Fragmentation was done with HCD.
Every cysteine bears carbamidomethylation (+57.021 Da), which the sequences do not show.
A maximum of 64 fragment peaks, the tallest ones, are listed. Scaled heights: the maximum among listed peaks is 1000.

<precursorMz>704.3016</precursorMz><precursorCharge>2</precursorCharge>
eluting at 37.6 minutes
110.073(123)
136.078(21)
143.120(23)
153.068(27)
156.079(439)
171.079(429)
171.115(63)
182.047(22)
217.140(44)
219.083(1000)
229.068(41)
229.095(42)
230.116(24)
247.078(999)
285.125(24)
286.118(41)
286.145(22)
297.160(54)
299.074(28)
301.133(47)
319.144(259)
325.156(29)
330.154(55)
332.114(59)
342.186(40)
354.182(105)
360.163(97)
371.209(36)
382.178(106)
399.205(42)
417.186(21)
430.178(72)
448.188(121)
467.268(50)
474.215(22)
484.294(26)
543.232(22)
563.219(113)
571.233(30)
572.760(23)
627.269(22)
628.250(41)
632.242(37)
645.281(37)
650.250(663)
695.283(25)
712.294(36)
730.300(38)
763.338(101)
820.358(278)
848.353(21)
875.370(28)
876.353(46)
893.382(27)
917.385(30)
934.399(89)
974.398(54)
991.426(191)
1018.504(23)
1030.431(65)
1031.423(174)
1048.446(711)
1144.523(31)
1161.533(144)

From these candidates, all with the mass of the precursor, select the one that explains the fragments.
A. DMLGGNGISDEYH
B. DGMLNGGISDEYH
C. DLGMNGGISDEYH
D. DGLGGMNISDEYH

(A)

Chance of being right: 99%
Assignments: 219.083 (a2) | 247.078 (b2) | 1048.446 (y10) | 650.250 (y5) | 156.079 (y1) | 820.358 (y7) | 319.144 (y2) | 991.426 (y9) | 1031.423 (y10-NH3) | 1161.533 (y11) | 110.073 (immonium H) | 448.188 (y3) | 563.219 (y4) | 763.338 (y6) | 360.163 (b3) | 934.399 (y8) | 430.178 (y3-H2O) | 1030.431 (y10-H2O) | 171.115 (int LG) | 332.114 (int SDE) | 974.398 (y9-NH3) | 301.133 (y2-H2O) | 229.095 (int GGN) | 286.118 (int GGNG) | 229.068 (b2-H2O) | 628.250 (b7-NH3) | 632.242 (y5-H2O) | 645.281 (b7) | 143.120 (int LG-CO) | 572.760 (y11-NH3++) | 627.269 (b7-H2O) | 417.186 (b4) | 136.078 (immonium Y)